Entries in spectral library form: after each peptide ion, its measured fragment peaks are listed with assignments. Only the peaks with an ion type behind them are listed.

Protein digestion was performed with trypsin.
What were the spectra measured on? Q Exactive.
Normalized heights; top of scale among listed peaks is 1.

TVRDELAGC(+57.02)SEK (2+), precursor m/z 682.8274
129.1024=1.00 y1-H2O
147.1126=0.98 y1
1218.5353=0.73 b11
785.4158=0.65 b7
130.0866=0.53 y1-NH3
842.4407=0.52 b8
714.3792=0.47 b6
601.2933=0.46 b5
363.1837=0.45 y3
651.2694=0.41 y6
258.1438=0.35 y2-H2O
1002.4554=0.35 b9
673.8163=0.33 p-H2O^2
1190.5437=0.31 a11
1061.4951=0.31 a10
1089.4899=0.28 b10
276.1539=0.26 y2
173.1279=0.14 a2
580.2375=0.14 y5
974.4686=0.14 a9
523.2149=0.12 y4
472.2519=0.12 b4
133.0417=0.11 imm. C(cam)
201.1230=0.11 b2
1071.4768=0.10 b10-H2O
102.0548=0.08 imm. E
Certainty: very strong

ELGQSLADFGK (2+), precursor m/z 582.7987
215.1388=1.00 a2
120.0812=0.84 imm. F
737.3800=0.59 y7
351.2024=0.53 y3
537.2701=0.48 y5
922.4649=0.45 y9
466.2286=0.36 y4
225.1233=0.33 b2-H2O
129.1024=0.32 y1-H2O
204.1342=0.32 y2
299.1722=0.20 int(LGQ)
650.3469=0.19 y6
147.1127=0.17 y1
101.0711=0.09 imm. Q
243.1334=0.08 b2
848.4154=0.08 y8-NH3
102.0551=0.07 a1
497.2365=0.07 b5-H2O
186.1242=0.07 y2-H2O
424.2213=0.06 y8-H2O^2
Certainty: very strong